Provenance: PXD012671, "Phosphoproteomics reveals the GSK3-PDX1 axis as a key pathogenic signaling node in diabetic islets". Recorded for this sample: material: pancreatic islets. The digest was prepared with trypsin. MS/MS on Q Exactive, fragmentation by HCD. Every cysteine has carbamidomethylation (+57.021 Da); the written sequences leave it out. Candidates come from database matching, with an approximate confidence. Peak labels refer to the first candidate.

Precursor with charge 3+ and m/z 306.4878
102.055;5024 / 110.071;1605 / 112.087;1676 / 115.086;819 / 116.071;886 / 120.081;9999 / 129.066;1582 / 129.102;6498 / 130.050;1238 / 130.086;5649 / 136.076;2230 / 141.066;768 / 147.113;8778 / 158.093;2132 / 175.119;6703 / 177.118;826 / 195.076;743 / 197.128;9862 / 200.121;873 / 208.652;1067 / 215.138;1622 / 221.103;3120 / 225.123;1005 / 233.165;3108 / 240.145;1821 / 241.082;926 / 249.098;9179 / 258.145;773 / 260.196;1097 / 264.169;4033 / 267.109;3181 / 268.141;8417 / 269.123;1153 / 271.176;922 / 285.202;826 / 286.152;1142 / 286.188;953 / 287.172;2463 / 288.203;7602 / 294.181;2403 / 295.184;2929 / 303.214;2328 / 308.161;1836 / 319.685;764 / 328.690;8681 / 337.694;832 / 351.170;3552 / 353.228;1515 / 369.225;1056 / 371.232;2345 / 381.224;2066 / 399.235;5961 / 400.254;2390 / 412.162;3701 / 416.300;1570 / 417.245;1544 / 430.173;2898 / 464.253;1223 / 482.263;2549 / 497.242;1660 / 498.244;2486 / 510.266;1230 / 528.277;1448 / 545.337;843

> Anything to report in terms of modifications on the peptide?
No, none to report.

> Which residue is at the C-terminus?
The residue is arginine (R).

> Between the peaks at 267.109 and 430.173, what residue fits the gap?
Gap of 163.064 observed, consistent with residue mass 163.063 for tyrosine (Y).

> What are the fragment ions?
y1: 175.119
y2: 288.203
y3: 417.245
b2: 267.109
b3: 430.173
y1-NH3: 158.093
y2-NH3: 271.176
y3-H2O: 399.235
y3-H2O++: 200.121
b2-H2O: 249.098
b3-H2O: 412.162
a1: 102.055
imm H: 110.071
imm R-NH3: 112.087
imm Y: 136.076

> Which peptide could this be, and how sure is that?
{"EHYAELR": "high, 99%"}